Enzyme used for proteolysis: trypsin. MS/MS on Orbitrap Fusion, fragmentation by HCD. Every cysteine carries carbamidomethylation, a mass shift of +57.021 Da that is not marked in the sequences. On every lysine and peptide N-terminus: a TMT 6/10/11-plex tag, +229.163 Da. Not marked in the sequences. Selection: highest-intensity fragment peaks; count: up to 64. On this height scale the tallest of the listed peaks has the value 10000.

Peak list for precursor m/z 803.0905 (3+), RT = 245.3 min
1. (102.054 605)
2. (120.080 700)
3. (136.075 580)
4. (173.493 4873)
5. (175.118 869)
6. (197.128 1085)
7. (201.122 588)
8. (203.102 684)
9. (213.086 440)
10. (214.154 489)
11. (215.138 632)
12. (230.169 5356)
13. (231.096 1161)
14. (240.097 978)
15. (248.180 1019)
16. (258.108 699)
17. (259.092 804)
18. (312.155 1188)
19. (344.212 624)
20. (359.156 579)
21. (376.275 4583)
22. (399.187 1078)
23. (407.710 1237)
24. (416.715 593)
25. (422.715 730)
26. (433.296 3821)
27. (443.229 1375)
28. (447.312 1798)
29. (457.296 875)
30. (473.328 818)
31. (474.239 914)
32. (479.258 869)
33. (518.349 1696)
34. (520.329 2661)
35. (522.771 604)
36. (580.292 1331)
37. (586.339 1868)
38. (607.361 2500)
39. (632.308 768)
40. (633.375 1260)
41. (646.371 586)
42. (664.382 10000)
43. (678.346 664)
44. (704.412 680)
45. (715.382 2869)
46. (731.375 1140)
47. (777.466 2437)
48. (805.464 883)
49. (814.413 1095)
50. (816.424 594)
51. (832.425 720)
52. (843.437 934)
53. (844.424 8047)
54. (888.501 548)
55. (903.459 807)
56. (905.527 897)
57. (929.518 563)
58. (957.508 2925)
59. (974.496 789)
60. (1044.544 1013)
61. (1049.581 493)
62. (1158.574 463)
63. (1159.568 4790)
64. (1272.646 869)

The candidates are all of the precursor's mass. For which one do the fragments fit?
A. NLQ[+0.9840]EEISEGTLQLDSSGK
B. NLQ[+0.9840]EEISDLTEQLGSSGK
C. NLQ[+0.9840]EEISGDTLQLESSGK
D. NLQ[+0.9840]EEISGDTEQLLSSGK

B. A count of matched b and y ions gives 11 for A, 16 for B, 11 for C and 11 for D.

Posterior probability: 98%
Fragment ions: 664.382: y5, 844.424: b5, 230.169: cleaved tag, 1159.568: b8, 376.275: y1, 433.296: y2, 957.508: b6, 715.382: b4, 520.329: y3, 607.361: y4, 777.466: y6, 586.339: b3, 231.096: int(TE), 197.128: int(LT-H2O), 1044.544: b7, 240.097: int(EQ-H2O), 905.527: y7, 457.296: b2, 1272.646: b9, 259.092: int(Q[+0.9840]E), 258.108: int(EQ), 203.102: int(TE-CO), 215.138: int(LT), 344.212: b1, 102.054: imm E, 816.424: a5, 201.122: int(IS), 646.371: y5-H2O, 359.156: int(TEQ), 929.518: a6, 888.501: y7-NH3, 213.086: int(TE-H2O)